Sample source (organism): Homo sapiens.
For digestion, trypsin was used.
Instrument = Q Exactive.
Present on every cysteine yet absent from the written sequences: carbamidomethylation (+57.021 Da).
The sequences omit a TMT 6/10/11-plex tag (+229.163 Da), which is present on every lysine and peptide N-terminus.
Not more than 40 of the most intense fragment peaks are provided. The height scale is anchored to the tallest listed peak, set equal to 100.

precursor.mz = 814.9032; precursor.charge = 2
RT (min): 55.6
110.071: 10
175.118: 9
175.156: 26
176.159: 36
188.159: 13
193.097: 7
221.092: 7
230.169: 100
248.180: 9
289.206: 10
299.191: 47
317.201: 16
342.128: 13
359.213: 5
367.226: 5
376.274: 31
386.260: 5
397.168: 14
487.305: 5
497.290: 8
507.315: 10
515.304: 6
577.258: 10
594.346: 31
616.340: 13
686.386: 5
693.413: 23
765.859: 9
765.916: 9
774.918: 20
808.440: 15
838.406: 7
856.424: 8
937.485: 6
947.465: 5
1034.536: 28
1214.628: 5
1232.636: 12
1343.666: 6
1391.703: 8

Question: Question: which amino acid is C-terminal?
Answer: K, that is, lysine.

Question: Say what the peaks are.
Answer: y1 = 376.274 | y2 = 507.315 | y3 = 594.346 | y4 = 693.413 | y5 = 808.440 | y6 = 937.485 | y7 = 1034.536 | y9 = 1232.636 | b1 = 397.168 | y9-H2O = 1214.628 | b3-H3PO4 = 497.290 | b3-H2O = 577.258 | b6-H3PO4 = 838.406 | prec-H3PO4^2+ = 765.916 | int. PED = 342.128 | tag ion = 230.169

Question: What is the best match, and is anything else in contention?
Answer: S[Phospho]PTPEDVSMK [firm]

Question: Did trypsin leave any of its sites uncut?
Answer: No missed cleavages.

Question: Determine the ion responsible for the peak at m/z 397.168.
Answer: m/z 397.168 is b1: the first residue (S), charge 1+.